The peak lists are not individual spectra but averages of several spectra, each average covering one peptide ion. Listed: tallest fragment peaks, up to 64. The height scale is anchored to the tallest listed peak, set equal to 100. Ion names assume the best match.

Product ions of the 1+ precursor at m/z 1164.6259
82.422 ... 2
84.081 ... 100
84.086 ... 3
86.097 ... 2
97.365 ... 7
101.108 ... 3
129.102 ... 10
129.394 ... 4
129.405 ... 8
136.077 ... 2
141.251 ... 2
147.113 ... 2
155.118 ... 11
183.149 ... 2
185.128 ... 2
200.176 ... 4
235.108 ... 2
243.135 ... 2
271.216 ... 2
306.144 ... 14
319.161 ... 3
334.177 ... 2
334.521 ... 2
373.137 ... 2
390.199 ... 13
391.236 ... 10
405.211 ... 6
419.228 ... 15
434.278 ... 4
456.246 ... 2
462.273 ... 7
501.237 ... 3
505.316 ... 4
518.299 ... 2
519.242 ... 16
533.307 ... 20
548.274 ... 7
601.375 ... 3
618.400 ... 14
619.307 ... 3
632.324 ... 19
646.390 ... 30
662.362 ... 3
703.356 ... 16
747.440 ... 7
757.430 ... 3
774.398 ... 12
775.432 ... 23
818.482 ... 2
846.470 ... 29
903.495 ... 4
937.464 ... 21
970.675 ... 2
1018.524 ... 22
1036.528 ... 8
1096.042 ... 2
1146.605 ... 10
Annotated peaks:
y(1) +K	147.113
y(3) +GD	319.161
y(4) +A	390.199
y(5) +E	519.242
y(6) +I	632.324
y(7) +A	703.356
y(8) +A	774.398
y(9) +Y	937.464
y(10) +V	1036.528
b(3) +KVY	391.236
b(4) +A	462.273
b(5) +A	533.307
b(6) +I	646.390
b(7) +E	775.432
b(8) +A	846.470
b(9) +G	903.495
b(10) +D	1018.524
y(1)-H2O	129.102
y(5)-H2O	501.237
b(7)-H2O	757.430
a(1)	101.108
a(2)	200.176
a(4)	434.278
a(5)	505.316
a(6)	618.400
a(7)	747.440
a(8)	818.482
precursor-H2O	1146.605
internal-AI	185.128
internal-YA	235.108
internal-IE	243.135
internal-YAA	306.144
internal-VYA	334.177
internal-EAGD	373.137
internal-VYAA	405.211
internal-YAAI	419.228
K-NH3 immonium	84.081
L/I immonium	86.097
Y immonium	136.077
Proposed sequence: KVYAAIEAGDK
Reliability: 0.99
Monoisotopic mass: 1163.6186 Da
Share of listed intensity explained: 88%
Bond coverage: 10 of 10
Protein: Small ribosomal subunit protein bS20 (rpsT, P0A7U7)
Position in protein: 34-44
Taxon: Escherichia coli

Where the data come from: The sample was obtained from Escherichia coli. MS/MS fragmentation: HCD.